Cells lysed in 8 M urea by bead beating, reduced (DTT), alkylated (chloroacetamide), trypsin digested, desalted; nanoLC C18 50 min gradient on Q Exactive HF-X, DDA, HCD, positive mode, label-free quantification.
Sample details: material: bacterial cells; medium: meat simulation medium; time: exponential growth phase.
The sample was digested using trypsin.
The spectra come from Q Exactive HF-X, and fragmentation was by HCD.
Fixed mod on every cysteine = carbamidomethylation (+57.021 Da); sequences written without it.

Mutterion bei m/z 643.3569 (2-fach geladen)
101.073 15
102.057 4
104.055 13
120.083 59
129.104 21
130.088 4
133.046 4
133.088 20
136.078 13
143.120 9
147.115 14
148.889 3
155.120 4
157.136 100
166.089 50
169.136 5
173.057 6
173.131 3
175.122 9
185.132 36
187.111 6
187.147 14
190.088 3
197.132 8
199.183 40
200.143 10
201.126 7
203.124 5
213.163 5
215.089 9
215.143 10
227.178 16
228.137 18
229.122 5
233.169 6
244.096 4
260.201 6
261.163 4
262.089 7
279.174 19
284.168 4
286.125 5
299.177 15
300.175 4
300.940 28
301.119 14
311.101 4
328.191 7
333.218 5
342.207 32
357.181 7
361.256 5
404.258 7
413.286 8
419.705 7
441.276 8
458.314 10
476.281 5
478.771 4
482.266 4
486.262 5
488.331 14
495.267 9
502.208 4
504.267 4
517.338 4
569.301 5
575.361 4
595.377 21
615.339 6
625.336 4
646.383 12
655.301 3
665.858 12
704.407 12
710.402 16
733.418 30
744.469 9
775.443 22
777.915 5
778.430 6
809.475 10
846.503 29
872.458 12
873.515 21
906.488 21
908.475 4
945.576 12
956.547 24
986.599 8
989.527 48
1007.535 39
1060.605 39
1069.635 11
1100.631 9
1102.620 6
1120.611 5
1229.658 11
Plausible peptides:
- KLFVSEAMTIF (secure, 99%)
Precursor mass error: +15.9 ppm
Bond coverage: 7 of 10
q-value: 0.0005
Stretches of unproven order: K1-V4
Ion assignments:
102.057 imm(E)
104.055 imm(M)
120.083 imm(F)
166.089 y1
261.163 y2-H2O
279.174 y2
488.331 b4
495.267 b9-H2O 2+
504.267 b9 2+
575.361 b5
704.407 b6
775.443 b7
906.488 b8
989.527 b9-H2O
1007.535 b9
1102.620 b10-H2O
1120.611 b10